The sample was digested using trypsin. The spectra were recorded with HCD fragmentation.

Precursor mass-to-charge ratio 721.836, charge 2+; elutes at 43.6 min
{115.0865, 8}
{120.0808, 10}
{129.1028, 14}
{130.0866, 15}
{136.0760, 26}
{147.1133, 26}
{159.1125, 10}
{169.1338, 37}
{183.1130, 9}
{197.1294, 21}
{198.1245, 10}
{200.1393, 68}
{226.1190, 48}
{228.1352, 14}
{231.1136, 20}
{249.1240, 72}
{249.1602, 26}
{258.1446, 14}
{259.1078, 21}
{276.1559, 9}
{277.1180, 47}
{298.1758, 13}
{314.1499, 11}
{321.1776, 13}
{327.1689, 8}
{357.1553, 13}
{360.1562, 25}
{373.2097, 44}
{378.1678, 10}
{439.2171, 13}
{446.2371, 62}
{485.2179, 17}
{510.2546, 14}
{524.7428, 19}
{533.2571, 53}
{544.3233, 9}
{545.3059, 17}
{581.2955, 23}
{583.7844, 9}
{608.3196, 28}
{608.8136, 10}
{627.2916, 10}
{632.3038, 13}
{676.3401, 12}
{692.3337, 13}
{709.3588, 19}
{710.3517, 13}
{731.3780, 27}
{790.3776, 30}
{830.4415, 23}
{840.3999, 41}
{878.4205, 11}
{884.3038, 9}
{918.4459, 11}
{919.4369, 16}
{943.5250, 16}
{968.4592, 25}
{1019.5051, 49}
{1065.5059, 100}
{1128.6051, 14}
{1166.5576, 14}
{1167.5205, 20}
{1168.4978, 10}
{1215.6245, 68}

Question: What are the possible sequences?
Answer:
#1 EFTPQMQAAYQ(deam)K (0.99)

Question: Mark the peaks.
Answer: 120.0808 = imm F | 129.1028 = y1-H2O | 130.0866 = y1-NH3 | 136.0760 = imm Y | 147.1133 = y1 | 198.1245 = PQ-CO internal | 226.1190 = PQ internal | 249.1240 = a2 | 258.1446 = y2-H2O | 259.1078 = b2-H2O | 276.1559 = y2 | 277.1180 = b2 | 327.1689 = TPQ internal | 360.1562 = b3-H2O | 378.1678 = b3 | 439.2171 = y3 | 485.2179 = PQMQ internal | 510.2546 = y4 | 524.7428 = y9-NH3^2 | 533.2571 = y9^2 | 581.2955 = y5 | 583.7844 = y10^2 | 627.2916 = PQMQAA internal | 692.3337 = y6-NH3 | 709.3588 = y6 | 840.3999 = y7 | 968.4592 = y8 | 1065.5059 = y9 | 1166.5576 = y10 | 1167.5205 = b10

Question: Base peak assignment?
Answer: Ion: y9. m/z: 1065.5059. Corresponds to the last 9 residues (PQMQAAYQK), charge 1+.

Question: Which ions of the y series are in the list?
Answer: y1, y2, y3, y4, y5, y6, y7, y8, y9 and y10.